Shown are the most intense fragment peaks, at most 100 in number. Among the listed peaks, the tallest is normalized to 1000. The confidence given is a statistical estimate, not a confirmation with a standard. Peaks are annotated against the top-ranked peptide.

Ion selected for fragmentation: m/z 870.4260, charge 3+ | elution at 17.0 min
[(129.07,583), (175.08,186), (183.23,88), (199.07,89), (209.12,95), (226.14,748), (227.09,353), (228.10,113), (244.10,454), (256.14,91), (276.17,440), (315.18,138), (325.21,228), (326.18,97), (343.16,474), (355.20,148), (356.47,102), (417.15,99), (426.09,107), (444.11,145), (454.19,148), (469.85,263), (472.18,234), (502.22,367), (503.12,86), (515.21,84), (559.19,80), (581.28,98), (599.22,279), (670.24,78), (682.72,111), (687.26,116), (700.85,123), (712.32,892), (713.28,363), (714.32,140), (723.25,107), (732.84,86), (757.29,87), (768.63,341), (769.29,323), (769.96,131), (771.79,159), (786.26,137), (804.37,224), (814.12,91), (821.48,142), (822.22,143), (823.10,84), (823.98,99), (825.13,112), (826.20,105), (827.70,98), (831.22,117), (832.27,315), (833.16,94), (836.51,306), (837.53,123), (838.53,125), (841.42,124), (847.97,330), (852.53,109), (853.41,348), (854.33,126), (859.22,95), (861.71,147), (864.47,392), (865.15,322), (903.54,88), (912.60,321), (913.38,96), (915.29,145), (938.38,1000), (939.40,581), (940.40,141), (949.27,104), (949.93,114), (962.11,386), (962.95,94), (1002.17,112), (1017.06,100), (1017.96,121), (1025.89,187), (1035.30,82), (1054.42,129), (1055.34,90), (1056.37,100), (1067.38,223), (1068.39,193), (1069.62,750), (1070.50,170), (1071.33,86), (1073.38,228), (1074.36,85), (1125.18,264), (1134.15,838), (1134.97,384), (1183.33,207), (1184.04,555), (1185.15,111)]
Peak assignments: 938.38 (y8) | 712.32 (y6) | 1134.15 (y20²⁺) | 1069.62 (y19²⁺) | 939.40 (y8+i) | 1184.04 (y21²⁺) | 343.16 (b3) | 244.10 (b2) | 276.17 (y2) | 864.47 (precursor-H2O³⁺) | 962.11 (y17²⁺) | 502.22 (y4) | 713.28 (y6+i) | 768.63 (y13²⁺) | 847.97 (y15²⁺) | 912.60 (y16²⁺) | 832.27 (y22³⁺) | 836.51 (b15²⁺) | 469.85 (y8²⁺) | 472.18 (b4) | 804.37 (y14²⁺) | 1067.38 (y9) | 1025.89 (y18²⁺) | 175.08 (y1) | 771.79 (b14²⁺) | 454.19 (b4-H2O) | 315.18 (a3) | 1054.42 (b19²⁺) | 841.42 (y7) | 687.26 (b6) | 949.93 (b17²⁺) | 503.12 (y4+i) | 559.19 (b5) | 670.24 (b6-NH3)
Top hit: DKVESQVESAPKEDEPEPLPETR (confidence 0.99)
PTMs: none; Elemental formula: C110H177N29O44; Backbone bonds with an ion: 17 of 22; Measured neutral mass: 2608.256 Da

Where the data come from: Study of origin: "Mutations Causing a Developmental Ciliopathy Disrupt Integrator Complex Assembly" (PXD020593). Species listed for the study: Drosophila melanogaster and Homo sapiens. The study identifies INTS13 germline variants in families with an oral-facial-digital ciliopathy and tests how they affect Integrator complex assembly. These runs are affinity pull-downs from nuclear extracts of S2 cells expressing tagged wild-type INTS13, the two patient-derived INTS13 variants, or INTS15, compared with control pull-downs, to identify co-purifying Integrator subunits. Recorded for this sample: strain: S2. Digest: trypsin. The mass spectrometer used for acquisition was Orbitrap Fusion. Expect fragment mass errors of up to 0.5 m/z.